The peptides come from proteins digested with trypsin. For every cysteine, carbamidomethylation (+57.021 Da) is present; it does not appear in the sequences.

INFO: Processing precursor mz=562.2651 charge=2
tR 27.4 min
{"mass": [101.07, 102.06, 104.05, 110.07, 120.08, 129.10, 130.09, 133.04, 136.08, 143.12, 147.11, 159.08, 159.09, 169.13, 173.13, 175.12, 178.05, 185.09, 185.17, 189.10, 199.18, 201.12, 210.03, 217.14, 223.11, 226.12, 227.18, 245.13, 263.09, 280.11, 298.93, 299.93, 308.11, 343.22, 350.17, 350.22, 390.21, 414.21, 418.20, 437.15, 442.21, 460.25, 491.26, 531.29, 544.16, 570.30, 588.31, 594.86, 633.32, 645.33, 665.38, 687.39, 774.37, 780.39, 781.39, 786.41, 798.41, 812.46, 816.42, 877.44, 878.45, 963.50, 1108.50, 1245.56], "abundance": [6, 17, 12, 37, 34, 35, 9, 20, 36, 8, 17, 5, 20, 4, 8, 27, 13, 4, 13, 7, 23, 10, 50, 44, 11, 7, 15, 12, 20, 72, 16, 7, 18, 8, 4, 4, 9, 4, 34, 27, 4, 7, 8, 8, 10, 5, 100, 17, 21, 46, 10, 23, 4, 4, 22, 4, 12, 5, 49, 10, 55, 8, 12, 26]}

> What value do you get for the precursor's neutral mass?
1122.516 Da, obtained as 2 × (m/z − 1.00728).

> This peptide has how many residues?
It has 9 residues.

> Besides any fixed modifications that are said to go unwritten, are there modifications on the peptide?
Modifications to report: none.

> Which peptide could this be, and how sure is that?
CFEVPTGWK (confident, 99%)

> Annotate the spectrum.
102.06: Imm-E, 120.08: Imm-F, 129.10: y1-H2O, 130.09: y1-NH3, 133.04: a1, 147.11: y1, 159.09: Imm-W, 280.11: a2, 308.11: b2, 390.21: y3, 437.15: b3, 442.21: PTGW internal, 491.26: y4, 570.30: y5-H2O, 588.31: y5, 687.39: y6, 798.41: y7-H2O, 816.42: y7